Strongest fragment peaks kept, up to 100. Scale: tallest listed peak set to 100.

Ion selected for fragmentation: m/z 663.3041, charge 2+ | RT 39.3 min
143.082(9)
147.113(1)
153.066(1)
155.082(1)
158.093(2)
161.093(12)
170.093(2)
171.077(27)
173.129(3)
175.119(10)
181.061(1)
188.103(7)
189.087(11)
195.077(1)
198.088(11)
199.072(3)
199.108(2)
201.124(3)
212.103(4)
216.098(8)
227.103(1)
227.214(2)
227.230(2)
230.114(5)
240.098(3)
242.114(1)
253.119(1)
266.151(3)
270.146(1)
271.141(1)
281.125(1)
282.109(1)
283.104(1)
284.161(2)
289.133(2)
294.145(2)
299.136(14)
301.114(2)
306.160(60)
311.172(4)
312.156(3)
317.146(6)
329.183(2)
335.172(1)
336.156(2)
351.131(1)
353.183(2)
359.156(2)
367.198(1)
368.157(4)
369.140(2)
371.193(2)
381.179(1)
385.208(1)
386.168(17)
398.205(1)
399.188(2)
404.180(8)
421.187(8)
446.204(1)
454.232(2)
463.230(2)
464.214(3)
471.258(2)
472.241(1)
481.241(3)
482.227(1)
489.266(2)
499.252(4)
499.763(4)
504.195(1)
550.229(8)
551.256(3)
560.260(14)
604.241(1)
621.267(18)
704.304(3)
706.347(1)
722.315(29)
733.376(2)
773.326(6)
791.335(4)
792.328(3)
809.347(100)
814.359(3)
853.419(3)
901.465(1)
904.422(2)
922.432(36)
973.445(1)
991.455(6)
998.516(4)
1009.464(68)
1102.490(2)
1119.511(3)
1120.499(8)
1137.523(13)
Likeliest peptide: STQSLATAEDM[+15.9949]R
Confidence in the match: 0.90
Not ruled out: none
Mods: oxidation on M11 | Molecular formula: C51H88N16O23S | Backbone bonds with an ion: 5 of 11 | Protein: Uncharacterized protein LOC553299 (im:7160392, F1QY25) | Location: 8-19 | Protein's organism: Danio rerio | Precursor neutral mass: 1324.594 Da
Marked peaks:
m/z 809.35: y7
m/z 1009.46: y9
m/z 922.43: y8
m/z 171.08: b2-H2O
m/z 386.17: b4-H2O
m/z 560.26: y10-H2O 2+
m/z 299.14: b3-H2O
m/z 1137.52: y10
m/z 161.09: a2
m/z 189.09: b2
m/z 198.09: int QS-H2O
m/z 175.12: y1
m/z 1120.50: y10-NH3
m/z 216.10: int QS
m/z 404.18: b4
m/z 188.10: int QS-CO
m/z 991.46: y9-H2O
m/z 317.15: b3
m/z 230.11: int TQ
m/z 791.34: y7-H2O
m/z 212.10: int TQ-H2O
m/z 311.17: int QSL-H2O
m/z 499.25: b5-H2O
m/z 1119.51: y10-H2O
m/z 201.12: int SL
m/z 173.13: int SL-CO
m/z 792.33: y7-NH3
m/z 158.09: y1-NH3
m/z 904.42: y8-H2O
m/z 329.18: int QSL

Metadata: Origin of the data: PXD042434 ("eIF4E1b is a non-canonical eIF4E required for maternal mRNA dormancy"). The sample comes from Danio rerio. enzyme=trypsin. These are HCD spectra.